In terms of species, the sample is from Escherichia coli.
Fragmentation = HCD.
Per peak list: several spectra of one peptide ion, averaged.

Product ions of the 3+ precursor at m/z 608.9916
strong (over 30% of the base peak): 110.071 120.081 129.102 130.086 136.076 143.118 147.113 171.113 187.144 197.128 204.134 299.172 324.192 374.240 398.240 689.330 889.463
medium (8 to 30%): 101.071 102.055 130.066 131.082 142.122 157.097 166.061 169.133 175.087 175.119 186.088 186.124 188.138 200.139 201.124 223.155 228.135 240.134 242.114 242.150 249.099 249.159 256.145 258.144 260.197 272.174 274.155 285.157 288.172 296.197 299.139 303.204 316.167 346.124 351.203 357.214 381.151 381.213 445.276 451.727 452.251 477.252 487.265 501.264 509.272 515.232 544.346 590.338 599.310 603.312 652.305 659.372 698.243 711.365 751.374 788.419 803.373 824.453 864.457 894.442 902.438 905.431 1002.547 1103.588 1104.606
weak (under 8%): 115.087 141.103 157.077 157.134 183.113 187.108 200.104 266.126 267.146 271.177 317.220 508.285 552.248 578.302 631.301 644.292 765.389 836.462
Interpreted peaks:
mz,ion
101.071,imm Q
110.071,imm H
120.081,imm F
129.102,a2
130.086,y1-NH3
147.113,y1
157.097,b2
186.124,y2-H2O
187.108,y2-NH3
204.134,y2
240.134,b3-H2O
258.144,b3
351.203,y3
381.151,int HQD
452.251,y4
501.264,b9^2+
508.285,b5
603.312,prec-NH3^3+
711.365,y7
751.374,b7
824.453,y8
836.462,a8
864.457,b8
Interpretation: VGTLHQDLHLTSATFGK
ID confidence: near certain
Mods: none; Monoisotopic mass: 1823.9530 Da; Taxon: Escherichia coli; Order not shown by the fragments: V1-G2, L4-H5, Q6-D7, T11-A13